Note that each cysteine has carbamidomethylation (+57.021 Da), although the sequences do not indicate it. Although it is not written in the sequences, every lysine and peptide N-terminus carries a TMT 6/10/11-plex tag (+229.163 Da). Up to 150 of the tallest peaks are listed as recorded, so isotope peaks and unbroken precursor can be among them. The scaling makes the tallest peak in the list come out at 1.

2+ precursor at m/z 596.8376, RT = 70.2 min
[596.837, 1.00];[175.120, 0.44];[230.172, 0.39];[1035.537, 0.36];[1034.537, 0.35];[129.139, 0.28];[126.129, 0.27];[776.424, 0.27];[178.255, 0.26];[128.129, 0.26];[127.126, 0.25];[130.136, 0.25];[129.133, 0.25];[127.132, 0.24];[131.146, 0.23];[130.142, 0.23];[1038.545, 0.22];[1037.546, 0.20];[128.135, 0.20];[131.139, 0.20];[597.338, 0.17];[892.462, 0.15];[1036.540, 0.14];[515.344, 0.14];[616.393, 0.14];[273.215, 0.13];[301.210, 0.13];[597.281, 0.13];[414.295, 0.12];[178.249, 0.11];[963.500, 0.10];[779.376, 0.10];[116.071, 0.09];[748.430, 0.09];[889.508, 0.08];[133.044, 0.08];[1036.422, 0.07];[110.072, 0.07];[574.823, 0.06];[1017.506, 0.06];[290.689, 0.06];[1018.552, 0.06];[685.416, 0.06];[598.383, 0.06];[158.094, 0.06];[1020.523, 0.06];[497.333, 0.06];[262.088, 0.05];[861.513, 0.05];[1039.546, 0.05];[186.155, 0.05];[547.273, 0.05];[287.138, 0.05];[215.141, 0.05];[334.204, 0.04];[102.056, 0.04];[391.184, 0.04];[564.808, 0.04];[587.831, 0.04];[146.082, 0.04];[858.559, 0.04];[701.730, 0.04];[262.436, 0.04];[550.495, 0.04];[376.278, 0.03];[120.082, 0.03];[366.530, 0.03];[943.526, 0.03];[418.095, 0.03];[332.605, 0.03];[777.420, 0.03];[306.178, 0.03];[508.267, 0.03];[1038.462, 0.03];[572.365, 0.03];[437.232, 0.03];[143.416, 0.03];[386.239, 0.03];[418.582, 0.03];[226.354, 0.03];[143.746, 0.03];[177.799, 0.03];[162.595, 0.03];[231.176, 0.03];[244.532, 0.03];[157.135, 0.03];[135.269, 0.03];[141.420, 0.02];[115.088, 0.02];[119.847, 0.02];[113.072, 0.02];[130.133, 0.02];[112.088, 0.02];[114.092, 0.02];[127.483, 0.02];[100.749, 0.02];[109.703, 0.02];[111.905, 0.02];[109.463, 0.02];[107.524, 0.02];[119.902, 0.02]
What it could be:
1) ALTTCLER (prob. 99%)
Molecular formula: C47[13C]4H90N13[15N]O16S
Theoretical neutral mass: 1191.6484 Da
Protein: DNA topoisomerase (ATP-hydrolyzing) (Dhaf_2676, B8FW90)
Position in protein: 380-387
Species: Desulfitobacterium hafniense
Precursor neutral mass: 1191.661 Da
Order not shown by the fragments: none
Marked peaks: E immonium = 102.056, R-NH3 immonium = 112.088, reporter ion = 126.129, reporter ion = 127.126, reporter ion = 127.132, reporter ion = 128.129, reporter ion = 128.135, reporter ion = 129.133, reporter ion = 129.139, reporter ion = 130.133, reporter ion = 130.136, reporter ion = 130.142, reporter ion = 131.139, reporter ion = 131.146, C(cam) immonium = 133.044, y1-NH3 = 158.094, y1 = 175.120, tag ion = 230.172, tag ion 13C = 231.176, a1 = 273.215, y2-NH3 = 287.138, b1 = 301.210, b2 = 414.295, b3-H2O = 497.333, b3 = 515.344, prec-H2O^2 = 587.831, prec^2 = 596.837, prec^2 13C = 597.338, b4 = 616.393, a5 = 748.430, b5 = 776.424, y6 = 779.376, a6 = 861.513, b6 = 889.508, y7 = 892.462, b7 = 1018.552

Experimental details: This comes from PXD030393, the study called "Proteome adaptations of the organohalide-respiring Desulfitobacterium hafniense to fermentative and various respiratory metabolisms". Species of origin: Desulfitobacterium hafniense DCB-2. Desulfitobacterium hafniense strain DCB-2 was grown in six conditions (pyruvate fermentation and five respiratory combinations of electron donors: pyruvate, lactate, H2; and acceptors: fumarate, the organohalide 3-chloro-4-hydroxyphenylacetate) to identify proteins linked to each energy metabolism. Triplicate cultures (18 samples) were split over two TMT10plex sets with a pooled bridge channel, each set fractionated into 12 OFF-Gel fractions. The sample: strain: DCB-2; material: cells; extract: OFF-Gel peptide fraction; fraction: 08. The digestion used trypsin. MS instrument: Orbitrap Fusion Lumos | fragmentation: HCD.